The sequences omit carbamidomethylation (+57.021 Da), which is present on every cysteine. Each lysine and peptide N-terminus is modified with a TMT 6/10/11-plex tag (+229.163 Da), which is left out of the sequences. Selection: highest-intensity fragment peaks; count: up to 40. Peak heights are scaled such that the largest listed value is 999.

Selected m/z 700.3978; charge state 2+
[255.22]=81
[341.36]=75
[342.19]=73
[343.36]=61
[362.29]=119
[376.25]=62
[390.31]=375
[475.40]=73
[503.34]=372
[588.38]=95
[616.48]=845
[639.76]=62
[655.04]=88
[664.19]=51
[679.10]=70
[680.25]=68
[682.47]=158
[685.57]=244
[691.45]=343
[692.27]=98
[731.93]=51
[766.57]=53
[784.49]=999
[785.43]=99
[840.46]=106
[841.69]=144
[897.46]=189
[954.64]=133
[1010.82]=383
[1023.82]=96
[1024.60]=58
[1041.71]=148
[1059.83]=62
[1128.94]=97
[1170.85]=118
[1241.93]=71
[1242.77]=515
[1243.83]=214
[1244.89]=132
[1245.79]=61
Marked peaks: 255.22 [y2-NH3], 341.36 [y3-H2O], 362.29 [a1], 390.31 [b1], 475.40 [a2], 503.34 [b2], 588.38 [a3], 616.48 [b3], 685.57 [a4], 691.45 [parent-H2O++], 766.57 [y7-H2O], 784.49 [y7], 785.43 [y7 isotope], 841.69 [b5], 897.46 [y8], 954.64 [b6], 1010.82 [y9], 1023.82 [b7-H2O], 1041.71 [b7]
Likeliest peptide: CLLPQLSSPR
Posterior probability: 0.99
PTMs: only the fixed ones; Calculated monoisotopic mass: 1398.7856 Da; Cleavages seen: 6 of 9; Protein's organism: Mus musculus; Measured neutral mass: 1398.781 Da; Termini: one end was not made by the enzyme; Order not shown by the fragments: P4-Q5, S8-R10

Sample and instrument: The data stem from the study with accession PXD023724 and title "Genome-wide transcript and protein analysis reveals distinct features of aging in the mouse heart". Organism: Mus musculus. The peptides come from proteins digested with trypsin. The measurements used Orbitrap Fusion as the mass spectrometer and CID for fragmentation. Expect fragment mass errors of up to 0.5 m/z.